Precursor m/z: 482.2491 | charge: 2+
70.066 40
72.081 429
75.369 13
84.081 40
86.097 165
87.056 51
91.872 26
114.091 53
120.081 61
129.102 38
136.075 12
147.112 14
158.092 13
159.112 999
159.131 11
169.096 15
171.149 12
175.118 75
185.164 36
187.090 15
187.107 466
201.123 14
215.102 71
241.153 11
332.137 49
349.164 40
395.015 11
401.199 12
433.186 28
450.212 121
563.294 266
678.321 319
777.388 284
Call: SVVDLTC[Propionamide]R
Match probability: 99%
Competing matches: nothing close
Modifications: propionamide on C7
Elemental formula: C39H70N12O14S
Mass error: -1.9 ppm
Explained intensity: 88%
Measured neutral mass: 962.484 Da
Residues the ladder does not order: S1-V2
Marked peaks: Imm-V at 72.081; Imm-L/I at 86.097; y1-NH3 at 158.092; a2 at 159.112; b2-H2O at 169.096; y1 at 175.118; b2 at 187.107; int. VD at 215.102; y2-NH3 at 332.137; y2 at 349.164; b4 at 401.199; y3-NH3 at 433.186; y3 at 450.212; y4 at 563.294; y5 at 678.321; y6 at 777.388

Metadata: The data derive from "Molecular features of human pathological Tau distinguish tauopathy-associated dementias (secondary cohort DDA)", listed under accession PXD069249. The specimen is from Homo sapiens. Digestion: trypsin. How were the spectra acquired? On Q Exactive HF, using HCD.